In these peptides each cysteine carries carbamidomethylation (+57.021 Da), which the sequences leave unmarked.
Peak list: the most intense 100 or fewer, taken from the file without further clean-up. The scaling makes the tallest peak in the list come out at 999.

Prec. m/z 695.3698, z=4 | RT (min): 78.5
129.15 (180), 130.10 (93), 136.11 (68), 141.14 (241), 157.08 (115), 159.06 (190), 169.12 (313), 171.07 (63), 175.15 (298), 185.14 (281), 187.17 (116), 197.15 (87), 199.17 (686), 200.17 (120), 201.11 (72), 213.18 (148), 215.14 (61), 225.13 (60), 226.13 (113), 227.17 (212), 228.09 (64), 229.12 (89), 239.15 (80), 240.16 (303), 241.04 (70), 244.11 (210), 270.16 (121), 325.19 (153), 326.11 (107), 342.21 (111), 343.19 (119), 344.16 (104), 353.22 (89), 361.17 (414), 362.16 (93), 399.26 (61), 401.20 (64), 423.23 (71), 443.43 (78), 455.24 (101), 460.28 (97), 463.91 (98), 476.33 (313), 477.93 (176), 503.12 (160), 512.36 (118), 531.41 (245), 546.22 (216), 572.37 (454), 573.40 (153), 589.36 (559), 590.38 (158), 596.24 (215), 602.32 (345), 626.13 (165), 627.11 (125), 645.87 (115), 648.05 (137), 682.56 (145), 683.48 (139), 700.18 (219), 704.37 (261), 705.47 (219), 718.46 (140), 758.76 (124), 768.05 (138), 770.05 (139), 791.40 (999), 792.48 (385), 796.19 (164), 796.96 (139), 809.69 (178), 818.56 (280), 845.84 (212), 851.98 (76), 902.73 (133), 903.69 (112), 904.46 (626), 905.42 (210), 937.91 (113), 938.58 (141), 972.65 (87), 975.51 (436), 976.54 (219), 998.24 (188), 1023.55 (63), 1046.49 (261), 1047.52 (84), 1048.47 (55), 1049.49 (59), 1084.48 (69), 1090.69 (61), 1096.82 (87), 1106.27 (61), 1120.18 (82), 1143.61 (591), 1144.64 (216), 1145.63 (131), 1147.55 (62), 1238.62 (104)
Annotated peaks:
- y(1)-18, 157.08
- W immonium, 159.06
- y(1), 175.15
- a(2), 199.17
- b(2), 227.17
- b(3), 342.21
- y(3)-18, 343.19
- y(3), 361.17
- y(3) iso1, 362.16
- y(4), 476.33
- b(8)^2+, 477.93
- y(5), 589.36
- y(5) iso1, 590.38
- b(16)^3+, 602.32
- y(6), 704.37
- b(13)^2+, 768.05
- y(7), 791.40
- y(7) iso1, 792.48
- b(14)^2+, 818.56
- b(16)^2+, 902.73
- y(8), 904.46
- y(8) iso1, 905.42
- y(9), 975.51
- y(9) iso1, 976.54
- y(10), 1046.49
- y(10) iso1, 1047.52
- y(11), 1143.61
- y(11) iso1, 1144.64
Peptide call: LIDKVFTHWGISHTPAALSDLDSVR - 99%
Chemical formula: C126H196N34O37
Precursor mass error: +0.0 ppm
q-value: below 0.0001
Source protein: Cystathionine gamma-synthase (metB, I7GDT7)
Observed mass: 2777.450 Da
Order not shown by the fragments: K4-H8, W9-H13, S23-V24

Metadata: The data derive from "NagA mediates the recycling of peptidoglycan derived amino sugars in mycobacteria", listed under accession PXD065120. Organism: Mycolicibacterium smegmatis. Digestion: trypsin. The instrument was Orbitrap Fusion. The fragment scans are low resolution (about ±0.5 m/z).